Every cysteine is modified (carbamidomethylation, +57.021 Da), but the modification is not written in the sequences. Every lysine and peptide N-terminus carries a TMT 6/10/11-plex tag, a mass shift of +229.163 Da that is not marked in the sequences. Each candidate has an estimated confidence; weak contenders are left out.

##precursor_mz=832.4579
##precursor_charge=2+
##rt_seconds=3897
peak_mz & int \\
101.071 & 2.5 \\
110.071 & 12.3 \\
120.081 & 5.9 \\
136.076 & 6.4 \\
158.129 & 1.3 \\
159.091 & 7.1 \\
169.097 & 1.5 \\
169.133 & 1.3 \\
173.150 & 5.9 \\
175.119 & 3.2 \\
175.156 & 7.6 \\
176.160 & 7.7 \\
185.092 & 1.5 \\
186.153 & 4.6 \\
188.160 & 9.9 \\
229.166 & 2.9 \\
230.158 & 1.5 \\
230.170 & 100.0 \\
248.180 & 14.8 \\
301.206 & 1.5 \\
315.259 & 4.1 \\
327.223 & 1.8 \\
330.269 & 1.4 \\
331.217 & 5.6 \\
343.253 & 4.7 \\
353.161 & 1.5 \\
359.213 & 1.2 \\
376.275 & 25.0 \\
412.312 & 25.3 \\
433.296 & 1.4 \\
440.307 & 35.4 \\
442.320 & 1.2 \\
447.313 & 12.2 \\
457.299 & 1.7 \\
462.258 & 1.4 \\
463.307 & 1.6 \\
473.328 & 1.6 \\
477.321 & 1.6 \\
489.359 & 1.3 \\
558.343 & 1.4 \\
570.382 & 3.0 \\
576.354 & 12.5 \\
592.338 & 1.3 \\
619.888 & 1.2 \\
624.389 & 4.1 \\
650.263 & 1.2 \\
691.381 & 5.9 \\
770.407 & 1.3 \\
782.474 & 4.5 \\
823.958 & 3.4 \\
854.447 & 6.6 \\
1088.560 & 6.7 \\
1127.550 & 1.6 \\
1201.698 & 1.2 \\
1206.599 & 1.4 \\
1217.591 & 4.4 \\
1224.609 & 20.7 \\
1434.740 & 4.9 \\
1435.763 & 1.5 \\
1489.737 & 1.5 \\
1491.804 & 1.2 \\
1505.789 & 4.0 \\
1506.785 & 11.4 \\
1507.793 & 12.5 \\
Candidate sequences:
- PLPSWYDEAK: 99%
Modified residues: only the fixed ones | Calculated mass: 1662.9023 Da | Mass error: -0.6 ppm | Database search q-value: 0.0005 | Source protein: Tissue alpha-L-fucosidase (FUCA1, A0A669DSZ5) | Protein positions: 95-104 | Observed mass: 1662.901 Da | Order not shown by the fragments: none
Fragment ions: imm(Y) 136.076, imm(W) 159.091, int. PS 185.092, whole tag 230.170, b1 327.223, y1 376.275, a2 412.312, b2 440.307, y2 447.313, y3-18 558.343, y3 576.354, b4 624.389, y4 691.381, y5 854.447, b7 1088.560, y7 1127.550, y8-18 1206.599, b8 1217.591, y8 1224.609

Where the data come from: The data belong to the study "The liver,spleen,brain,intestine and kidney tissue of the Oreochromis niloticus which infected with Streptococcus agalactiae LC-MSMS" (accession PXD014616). Sample organism: Oreochromis niloticus niloticus. Sample details: fraction: 10. Proteolysis was carried out with trypsin. Spectra were acquired by HCD fragmentation; the instrument was Q Exactive.